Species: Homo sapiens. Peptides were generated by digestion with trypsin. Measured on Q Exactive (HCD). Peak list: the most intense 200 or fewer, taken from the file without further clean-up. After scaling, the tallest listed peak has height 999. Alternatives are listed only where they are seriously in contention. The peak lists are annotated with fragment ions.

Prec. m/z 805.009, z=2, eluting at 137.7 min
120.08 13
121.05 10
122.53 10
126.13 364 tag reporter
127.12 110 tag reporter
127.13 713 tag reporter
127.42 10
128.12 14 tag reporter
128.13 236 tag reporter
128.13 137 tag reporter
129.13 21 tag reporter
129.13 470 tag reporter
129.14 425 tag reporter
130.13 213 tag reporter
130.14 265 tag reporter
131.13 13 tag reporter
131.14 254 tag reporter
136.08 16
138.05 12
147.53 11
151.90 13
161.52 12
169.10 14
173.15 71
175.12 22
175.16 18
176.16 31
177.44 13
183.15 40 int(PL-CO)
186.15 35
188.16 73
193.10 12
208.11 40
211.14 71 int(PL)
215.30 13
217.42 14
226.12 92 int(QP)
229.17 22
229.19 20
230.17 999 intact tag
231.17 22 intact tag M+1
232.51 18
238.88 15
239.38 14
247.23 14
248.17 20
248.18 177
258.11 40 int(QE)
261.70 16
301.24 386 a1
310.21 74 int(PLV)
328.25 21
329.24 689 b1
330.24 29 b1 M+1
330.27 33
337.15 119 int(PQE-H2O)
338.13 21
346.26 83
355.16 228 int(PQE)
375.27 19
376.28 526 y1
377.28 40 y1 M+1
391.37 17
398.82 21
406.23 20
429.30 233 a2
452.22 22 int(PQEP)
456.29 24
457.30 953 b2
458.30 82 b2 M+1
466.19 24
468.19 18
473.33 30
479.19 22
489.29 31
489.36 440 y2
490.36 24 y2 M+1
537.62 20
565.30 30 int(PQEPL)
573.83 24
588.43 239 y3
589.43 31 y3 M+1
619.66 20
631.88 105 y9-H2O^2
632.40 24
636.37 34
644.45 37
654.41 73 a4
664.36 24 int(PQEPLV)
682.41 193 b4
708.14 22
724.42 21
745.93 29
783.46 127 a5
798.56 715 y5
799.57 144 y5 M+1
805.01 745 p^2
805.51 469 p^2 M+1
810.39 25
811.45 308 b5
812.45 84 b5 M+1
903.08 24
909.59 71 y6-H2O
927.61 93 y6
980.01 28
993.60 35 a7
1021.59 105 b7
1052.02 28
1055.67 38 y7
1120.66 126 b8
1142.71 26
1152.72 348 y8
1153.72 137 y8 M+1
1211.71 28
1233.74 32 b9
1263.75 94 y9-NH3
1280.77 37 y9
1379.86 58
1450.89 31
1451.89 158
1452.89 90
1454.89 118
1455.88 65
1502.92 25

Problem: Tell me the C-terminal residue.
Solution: Lysine (K).

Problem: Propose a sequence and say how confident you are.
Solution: [TMT6plex]-VQPQEPLVLK[TMT6plex] [confident, 99%]